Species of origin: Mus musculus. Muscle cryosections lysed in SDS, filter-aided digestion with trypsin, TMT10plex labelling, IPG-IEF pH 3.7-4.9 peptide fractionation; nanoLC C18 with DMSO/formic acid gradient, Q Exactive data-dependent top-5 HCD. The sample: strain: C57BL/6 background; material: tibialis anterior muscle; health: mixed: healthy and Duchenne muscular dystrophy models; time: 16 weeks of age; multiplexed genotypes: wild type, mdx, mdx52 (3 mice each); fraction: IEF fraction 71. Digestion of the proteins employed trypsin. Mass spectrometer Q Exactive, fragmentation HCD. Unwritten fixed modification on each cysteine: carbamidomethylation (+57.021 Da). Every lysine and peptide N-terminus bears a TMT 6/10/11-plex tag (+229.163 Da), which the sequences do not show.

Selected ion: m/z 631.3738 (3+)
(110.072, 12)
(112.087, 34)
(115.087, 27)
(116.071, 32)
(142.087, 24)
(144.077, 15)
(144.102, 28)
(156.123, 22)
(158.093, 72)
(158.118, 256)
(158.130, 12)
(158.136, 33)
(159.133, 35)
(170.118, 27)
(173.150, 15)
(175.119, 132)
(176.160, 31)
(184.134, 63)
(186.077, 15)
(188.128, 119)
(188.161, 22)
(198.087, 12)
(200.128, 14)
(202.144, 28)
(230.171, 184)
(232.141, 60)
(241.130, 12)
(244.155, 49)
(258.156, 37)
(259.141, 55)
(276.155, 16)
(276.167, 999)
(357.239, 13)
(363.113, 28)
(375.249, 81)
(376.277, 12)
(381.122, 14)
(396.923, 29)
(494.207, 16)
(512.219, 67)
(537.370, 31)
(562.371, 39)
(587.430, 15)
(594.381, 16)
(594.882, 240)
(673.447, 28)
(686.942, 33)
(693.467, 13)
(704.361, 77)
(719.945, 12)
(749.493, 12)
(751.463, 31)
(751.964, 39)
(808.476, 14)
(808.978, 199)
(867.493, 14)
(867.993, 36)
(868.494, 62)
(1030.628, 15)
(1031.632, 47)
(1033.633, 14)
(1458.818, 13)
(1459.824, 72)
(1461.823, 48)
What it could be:
1. KKEDALEDTR: firm
Modified residues: only the fixed ones
Elemental formula: C73[13C]12H145N18[15N]3O26
Monoisotopic mass: 1891.0983 Da
Precursor error: +0.7 ppm
Explained intensity: 56%
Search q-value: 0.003
Taxon: Mus musculus
Precursor neutral mass: 1891.100 Da
Order not fixed by the main ion series: K2-E3, A5-L6
Peak identities: 175.12 is y1 | 276.17 is y2 | 704.36 is y6 | 587.43 is b1 | 537.37 is b3++ | 594.88 is b4++ | 686.94 is b6++ | 751.46 is b7++ | 808.98 is b8++ | 158.09 is y1-NH3 | 258.16 is y2-H2O | 259.14 is y2-NH3 | 112.09 is Imm-R-NH3 | 230.17 is cleaved tag | 751.96 is b7++ isotope